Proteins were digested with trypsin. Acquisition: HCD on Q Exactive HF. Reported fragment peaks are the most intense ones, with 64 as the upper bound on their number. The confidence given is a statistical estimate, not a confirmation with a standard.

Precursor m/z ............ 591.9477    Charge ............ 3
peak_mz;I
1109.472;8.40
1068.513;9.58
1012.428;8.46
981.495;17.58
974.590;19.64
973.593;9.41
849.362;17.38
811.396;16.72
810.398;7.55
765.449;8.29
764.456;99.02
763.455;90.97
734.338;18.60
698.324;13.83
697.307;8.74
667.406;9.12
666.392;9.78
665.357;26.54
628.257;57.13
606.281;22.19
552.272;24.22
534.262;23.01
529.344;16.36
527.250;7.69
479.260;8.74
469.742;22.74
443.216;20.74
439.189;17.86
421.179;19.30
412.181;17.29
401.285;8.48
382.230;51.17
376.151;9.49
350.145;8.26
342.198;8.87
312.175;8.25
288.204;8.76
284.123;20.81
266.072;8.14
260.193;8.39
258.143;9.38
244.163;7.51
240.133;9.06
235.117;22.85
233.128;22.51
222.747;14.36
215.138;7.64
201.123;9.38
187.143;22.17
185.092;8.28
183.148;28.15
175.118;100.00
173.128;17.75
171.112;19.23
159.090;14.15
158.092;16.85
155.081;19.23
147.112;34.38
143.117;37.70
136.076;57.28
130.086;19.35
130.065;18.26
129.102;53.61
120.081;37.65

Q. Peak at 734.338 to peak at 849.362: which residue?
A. The residue mass of aspartate (D) is 115.027, which matches the gap of 115.024.

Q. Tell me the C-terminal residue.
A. R = arginine.

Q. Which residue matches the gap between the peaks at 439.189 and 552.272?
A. They sit 113.083 apart, and that matches leucine or isoleucine (L/I) (residue mass 113.084).

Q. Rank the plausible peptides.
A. ETHALLPYDQYMHR [near certain, 99%]

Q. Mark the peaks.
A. 136.076 imm Y, 158.092 y1-NH3, 175.118 y1, 312.175 y2, 350.145 b3-H2O, 376.151 internal PYD, 421.179 b4-H2O, 439.189 b4, 443.216 y3, 534.262 b5-H2O, 552.272 b5, 606.281 y4, 665.357 b6, 734.338 y5, 849.362 y6, 1012.428 y7, 1109.472 y8

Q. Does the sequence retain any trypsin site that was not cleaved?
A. None were missed.